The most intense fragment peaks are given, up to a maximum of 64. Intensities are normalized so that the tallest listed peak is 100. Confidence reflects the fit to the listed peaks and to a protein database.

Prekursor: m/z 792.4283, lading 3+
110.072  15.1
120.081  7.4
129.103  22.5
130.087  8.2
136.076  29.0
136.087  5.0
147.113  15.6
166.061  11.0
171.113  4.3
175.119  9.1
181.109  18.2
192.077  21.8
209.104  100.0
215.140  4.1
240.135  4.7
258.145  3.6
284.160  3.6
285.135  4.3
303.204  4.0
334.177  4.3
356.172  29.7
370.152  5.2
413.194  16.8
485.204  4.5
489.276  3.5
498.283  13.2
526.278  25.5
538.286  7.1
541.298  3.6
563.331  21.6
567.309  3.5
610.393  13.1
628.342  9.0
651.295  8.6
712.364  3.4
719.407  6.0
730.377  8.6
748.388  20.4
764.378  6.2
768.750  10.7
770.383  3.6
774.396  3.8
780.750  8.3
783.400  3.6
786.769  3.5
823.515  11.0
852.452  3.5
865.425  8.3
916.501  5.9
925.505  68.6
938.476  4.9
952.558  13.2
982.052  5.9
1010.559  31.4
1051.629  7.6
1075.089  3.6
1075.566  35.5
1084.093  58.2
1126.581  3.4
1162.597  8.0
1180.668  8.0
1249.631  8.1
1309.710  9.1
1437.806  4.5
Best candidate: AHFGLPSVEKEEVEGRPPIGVK
Confidence: 0.99
Other candidates: n/a
Modified residues: none; Formula: C107H171N29O32; Mass error: -0.6 ppm; Share of listed intensity explained: 68%; Protein's organism: Homo sapiens; Neutral mass: 2374.263 Da
Peak labels: 147.113 is y1, 303.204 is y3, 610.393 is y6, 823.515 is y8, 952.558 is y9, 1051.629 is y10, 1180.668 is y11, 1309.710 is y12, 1437.806 is y13, 719.407 is y13²⁺, 925.505 is y17²⁺, 982.052 is y18²⁺, 1010.559 is y19²⁺, 1084.093 is y20²⁺, 768.750 is y21³⁺, 209.104 is b2, 356.172 is b3, 413.194 is b4, 526.278 is b5, 938.476 is b9, 712.364 is b13²⁺, 129.103 is y1-H2O, 130.087 is y1-NH3, 916.501 is y17-H2O²⁺, 1075.089 is y20-H2O²⁺, 181.109 is a2, 498.283 is a5, 171.113 is int. GL, 240.135 is int. EK-H2O, 258.145 is int. EK, 284.160 is int. PSV, 285.135 is int. HF, 541.298 is int. PSVEK, 110.072 is imm(H), 120.081 is imm(F)

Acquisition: Organism of origin: Homo sapiens. Recorded for this sample: material: bladder tissue; method: LC-MS/MS, Q Exactive HF. Cleavage enzyme: trypsin. Fragmented using HCD.